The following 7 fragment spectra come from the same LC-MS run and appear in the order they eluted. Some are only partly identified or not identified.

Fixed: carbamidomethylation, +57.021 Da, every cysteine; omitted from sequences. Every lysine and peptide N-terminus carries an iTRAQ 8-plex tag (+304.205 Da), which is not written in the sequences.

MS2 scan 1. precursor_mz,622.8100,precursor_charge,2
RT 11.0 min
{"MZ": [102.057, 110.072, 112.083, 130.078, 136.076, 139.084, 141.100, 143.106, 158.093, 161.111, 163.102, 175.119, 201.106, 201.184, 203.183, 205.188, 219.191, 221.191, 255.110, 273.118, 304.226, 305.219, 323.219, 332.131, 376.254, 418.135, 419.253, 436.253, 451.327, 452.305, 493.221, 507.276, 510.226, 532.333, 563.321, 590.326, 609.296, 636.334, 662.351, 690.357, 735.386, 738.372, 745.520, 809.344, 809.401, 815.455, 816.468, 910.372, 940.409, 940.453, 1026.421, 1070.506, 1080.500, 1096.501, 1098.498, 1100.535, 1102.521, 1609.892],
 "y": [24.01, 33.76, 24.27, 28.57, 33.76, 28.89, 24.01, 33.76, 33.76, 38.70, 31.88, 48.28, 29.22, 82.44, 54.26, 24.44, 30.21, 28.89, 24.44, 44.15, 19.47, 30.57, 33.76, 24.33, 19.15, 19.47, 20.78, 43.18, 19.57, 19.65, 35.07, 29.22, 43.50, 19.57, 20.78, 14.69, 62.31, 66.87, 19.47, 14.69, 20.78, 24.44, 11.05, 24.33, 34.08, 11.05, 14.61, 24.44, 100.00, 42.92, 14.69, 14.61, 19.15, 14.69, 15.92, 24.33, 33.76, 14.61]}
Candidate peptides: {"MAEVGYDR": "uncertain"}
Labelled peaks:
  136.08 immonium Y
  158.09 y1-NH3
  175.12 y1
  273.12 y2-NH3
  436.25 b1
  510.23 y4
  609.30 y5
  636.33 b3
  1070.51 b7

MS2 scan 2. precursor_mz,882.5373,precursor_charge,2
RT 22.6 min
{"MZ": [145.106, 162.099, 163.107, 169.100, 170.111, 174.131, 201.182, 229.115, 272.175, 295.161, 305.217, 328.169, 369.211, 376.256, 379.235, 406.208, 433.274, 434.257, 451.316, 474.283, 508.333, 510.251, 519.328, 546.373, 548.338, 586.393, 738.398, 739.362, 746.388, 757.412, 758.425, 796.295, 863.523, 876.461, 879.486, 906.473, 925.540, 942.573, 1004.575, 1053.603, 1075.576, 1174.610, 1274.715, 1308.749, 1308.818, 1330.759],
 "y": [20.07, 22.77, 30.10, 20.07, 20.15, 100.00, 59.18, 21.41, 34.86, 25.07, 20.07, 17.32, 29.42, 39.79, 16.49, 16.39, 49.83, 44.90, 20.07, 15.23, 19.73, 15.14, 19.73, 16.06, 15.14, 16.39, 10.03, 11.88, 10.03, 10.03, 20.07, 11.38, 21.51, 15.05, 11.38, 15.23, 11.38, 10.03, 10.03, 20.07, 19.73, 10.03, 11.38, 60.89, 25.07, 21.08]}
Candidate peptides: no reliable match

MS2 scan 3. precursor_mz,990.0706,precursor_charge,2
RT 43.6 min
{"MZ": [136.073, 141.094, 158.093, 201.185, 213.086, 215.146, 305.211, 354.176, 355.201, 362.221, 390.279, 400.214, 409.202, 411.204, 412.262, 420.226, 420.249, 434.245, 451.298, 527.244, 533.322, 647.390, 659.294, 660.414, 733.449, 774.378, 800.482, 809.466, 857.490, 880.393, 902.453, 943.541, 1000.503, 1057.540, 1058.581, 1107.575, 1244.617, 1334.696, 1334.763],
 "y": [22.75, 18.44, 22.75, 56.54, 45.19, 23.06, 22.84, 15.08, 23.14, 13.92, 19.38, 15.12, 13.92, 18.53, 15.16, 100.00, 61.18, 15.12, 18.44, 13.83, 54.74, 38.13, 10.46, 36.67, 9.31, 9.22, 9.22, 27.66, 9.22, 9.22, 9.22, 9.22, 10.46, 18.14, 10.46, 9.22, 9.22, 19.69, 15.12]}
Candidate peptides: {"DIIYIGGAPDVATLTR": "uncertain"}
Labelled peaks:
  136.07 immonium Y
  158.09 y1-NH3
  305.21 cleaved tag
  533.32 b2
  660.41 y6
  809.47 b4

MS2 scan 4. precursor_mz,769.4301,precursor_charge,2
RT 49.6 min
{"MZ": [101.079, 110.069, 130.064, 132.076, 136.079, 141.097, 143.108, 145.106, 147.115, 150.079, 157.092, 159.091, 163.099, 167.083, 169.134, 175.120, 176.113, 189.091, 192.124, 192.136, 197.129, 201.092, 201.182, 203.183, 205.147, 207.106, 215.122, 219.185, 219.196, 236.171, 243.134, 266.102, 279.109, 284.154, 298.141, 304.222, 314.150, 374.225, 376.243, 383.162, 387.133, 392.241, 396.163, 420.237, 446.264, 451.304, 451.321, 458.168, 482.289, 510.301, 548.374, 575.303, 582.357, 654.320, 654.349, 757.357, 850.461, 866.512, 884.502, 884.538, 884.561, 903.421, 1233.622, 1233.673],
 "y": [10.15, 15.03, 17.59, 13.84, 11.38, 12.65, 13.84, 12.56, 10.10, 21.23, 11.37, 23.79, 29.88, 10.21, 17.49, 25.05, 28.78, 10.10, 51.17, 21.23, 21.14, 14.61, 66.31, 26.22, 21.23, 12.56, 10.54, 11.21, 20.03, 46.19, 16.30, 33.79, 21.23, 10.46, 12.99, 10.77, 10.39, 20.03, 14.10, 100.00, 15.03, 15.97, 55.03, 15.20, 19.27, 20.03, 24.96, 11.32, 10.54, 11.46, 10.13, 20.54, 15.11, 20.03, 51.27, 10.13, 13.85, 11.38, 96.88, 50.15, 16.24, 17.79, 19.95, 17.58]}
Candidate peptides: {"SFDPVLEALSR": "uncertain"}
Labelled peaks:
  175.12 y1
  392.24 b1
  446.26 y4
  654.35 b3
  850.46 b5
  866.51 y8-H2O
  884.54 y8

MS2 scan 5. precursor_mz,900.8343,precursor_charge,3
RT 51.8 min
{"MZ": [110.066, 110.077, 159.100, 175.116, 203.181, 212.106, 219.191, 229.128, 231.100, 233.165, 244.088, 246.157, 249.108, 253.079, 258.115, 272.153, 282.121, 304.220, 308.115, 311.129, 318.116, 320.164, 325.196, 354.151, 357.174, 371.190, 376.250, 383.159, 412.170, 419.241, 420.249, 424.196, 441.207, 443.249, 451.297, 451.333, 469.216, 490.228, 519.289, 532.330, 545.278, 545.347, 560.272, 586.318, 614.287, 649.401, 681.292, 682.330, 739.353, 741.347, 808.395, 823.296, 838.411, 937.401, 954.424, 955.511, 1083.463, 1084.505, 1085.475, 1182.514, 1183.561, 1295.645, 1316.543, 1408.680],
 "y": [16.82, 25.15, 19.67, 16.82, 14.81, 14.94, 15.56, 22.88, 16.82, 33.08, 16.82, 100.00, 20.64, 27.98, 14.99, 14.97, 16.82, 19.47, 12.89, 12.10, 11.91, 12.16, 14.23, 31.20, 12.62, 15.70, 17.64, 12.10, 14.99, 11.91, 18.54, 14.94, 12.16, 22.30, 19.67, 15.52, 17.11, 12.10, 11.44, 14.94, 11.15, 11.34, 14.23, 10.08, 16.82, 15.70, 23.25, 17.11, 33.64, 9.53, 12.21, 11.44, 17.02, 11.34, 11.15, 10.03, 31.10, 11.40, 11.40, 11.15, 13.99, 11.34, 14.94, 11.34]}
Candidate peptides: none found

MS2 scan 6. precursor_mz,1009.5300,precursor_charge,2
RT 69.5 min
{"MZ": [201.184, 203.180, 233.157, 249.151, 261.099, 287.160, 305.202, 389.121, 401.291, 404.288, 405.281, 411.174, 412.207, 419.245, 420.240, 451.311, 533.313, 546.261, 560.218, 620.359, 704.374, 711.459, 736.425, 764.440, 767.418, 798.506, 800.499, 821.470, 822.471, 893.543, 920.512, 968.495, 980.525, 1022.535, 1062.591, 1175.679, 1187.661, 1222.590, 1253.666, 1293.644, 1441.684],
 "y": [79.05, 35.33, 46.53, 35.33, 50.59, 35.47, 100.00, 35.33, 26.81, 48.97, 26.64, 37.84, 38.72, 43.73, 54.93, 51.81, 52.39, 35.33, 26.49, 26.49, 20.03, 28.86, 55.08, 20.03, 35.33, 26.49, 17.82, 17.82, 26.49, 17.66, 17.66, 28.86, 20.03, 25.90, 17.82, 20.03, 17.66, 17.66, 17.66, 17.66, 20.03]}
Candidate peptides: not identified

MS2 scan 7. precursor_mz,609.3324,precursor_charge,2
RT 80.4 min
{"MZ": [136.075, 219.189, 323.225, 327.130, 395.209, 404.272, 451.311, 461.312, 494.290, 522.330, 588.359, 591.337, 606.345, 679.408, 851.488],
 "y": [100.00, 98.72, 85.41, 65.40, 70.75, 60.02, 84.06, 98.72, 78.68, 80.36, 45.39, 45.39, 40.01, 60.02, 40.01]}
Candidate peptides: {"RAFGSGYR": "outside chance"}
Labelled peaks:
  136.08 immonium Y
  395.21 y3
  461.31 b1
  679.41 b3

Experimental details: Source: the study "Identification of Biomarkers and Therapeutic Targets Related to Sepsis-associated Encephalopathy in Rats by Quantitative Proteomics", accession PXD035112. Material from Rattus norvegicus was analysed. Recorded for this sample: strain: Sprague-Dawley; material: whole brain tissue; time: 24 h after surgery; mixed groups: cecal ligation and puncture sepsis and sham surgery. Cleavage enzyme: trypsin. Instrument | TripleTOF 5600.